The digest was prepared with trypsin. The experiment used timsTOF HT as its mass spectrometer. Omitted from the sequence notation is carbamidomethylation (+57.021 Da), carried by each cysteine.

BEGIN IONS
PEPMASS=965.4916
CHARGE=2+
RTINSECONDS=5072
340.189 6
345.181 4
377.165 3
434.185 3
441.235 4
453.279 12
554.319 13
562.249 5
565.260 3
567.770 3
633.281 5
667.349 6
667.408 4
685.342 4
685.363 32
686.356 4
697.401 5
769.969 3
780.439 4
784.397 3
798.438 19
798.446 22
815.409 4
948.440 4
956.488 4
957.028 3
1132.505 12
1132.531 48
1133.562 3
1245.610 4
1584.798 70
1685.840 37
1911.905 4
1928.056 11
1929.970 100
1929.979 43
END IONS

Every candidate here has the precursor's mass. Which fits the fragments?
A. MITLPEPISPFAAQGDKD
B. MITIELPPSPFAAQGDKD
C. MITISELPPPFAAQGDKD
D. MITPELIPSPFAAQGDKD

MITPELIPSPFAAQGDKD, choice D.

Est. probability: 99%
Peak assignments: 340.189 PEL internal, 377.165 y3, 434.185 y4, 441.235 ITPE internal, 562.249 y5, 633.281 y6, 667.349 b6-H2O, 685.363 b6, 780.439 b7-H2O, 784.397 y15-NH3(2+), 798.446 b7, 948.440 y9, 956.488 p-H2O(2+), 1132.531 y11, 1245.610 y12, 1584.798 y15, 1685.840 y16, 1929.970 p